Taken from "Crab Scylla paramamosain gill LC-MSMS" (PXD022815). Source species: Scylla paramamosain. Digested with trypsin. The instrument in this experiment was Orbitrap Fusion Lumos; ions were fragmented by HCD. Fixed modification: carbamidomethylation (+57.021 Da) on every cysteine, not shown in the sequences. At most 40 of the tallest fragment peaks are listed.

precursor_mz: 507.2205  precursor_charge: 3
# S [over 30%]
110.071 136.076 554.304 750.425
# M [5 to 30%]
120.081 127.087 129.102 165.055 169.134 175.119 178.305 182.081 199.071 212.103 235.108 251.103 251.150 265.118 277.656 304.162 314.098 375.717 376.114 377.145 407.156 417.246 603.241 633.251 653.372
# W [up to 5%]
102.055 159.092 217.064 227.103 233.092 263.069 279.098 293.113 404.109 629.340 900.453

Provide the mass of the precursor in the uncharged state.
The m/z less the proton mass (1.00728), all multiplied by 3, is 1518.640 Da.

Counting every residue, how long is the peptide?
12 residues.

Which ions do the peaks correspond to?
175.119 is y1 +R, 304.162 is y2 +E, 417.246 is y3 +L, 554.304 is y4 +H, 277.656 is y4++, 653.372 is y5 +V, 750.425 is y6 +P, 375.717 is y6++, 263.069 is b2 +M(ox)D, 199.071 is b2-CH4SO, 314.098 is b3-CH4SO, 251.103 is int DY-CO, 251.150 is int HL, 279.098 is int DY, 102.055 is immonium E, 110.071 is immonium H, 136.076 is immonium Y

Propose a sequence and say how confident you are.
- M(ox)DDYNDPVHLER, very high, 99%